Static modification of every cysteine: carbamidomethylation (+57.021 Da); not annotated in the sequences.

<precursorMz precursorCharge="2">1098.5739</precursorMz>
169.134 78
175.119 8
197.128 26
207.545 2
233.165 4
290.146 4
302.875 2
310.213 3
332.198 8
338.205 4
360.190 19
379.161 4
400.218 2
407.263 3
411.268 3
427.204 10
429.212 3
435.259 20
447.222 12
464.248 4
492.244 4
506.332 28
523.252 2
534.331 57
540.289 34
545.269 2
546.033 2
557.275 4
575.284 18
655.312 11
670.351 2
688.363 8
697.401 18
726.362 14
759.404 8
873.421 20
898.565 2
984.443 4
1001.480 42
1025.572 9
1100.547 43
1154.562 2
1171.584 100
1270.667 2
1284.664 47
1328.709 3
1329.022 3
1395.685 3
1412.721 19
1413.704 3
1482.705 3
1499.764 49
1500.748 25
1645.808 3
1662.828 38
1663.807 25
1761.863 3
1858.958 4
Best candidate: (-17.03)-QLLPVYSQIAVQFADLHDR (very strong, 99%)
Modifications: cyclisation to pyroglutamate on the N-terminus
Calculated mass: 2195.1375 Da
Intensity explained: 78%
Bond coverage: 16 of 18
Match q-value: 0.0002
Assigned peaks:
- y(1), 175.119
- y(2), 290.146
- y(3), 427.204
- y(4), 540.289
- y(5), 655.312
- y(6), 726.362
- y(7), 873.421
- y(8), 1001.480
- y(9), 1100.547
- y(10), 1171.584
- y(11), 1284.664
- y(12), 1412.721
- y(13), 1499.764
- y(14), 1662.828
- y(15), 1761.863
- y(16), 1858.958
- b(3), 338.205
- b(4), 435.259
- b(5), 534.331
- b(6), 697.401
- b(9), 1025.572
- y(8)-17, 984.443
- y(10)-17, 1154.562
- y(12)-17, 1395.685
- y(14)-17, 1645.808
- a(2), 197.128
- a(3), 310.213
- a(4), 407.263
- a(5), 506.332
- PVY internal, 360.190
- YSQ internal, 379.161
- SQIA internal, 400.218
- PVYS internal, 447.222
- YSQI internal, 492.244
- PVYSQ internal, 575.284
- PVYSQI internal, 688.363

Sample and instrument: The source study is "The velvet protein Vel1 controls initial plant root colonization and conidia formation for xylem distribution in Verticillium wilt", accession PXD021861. Biological source: Verticillium dahliae JR2. Proteolytic enzyme: trypsin. For these measurements the instrument was Q Exactive HF. Note that fragments of known charge are reported as if singly charged.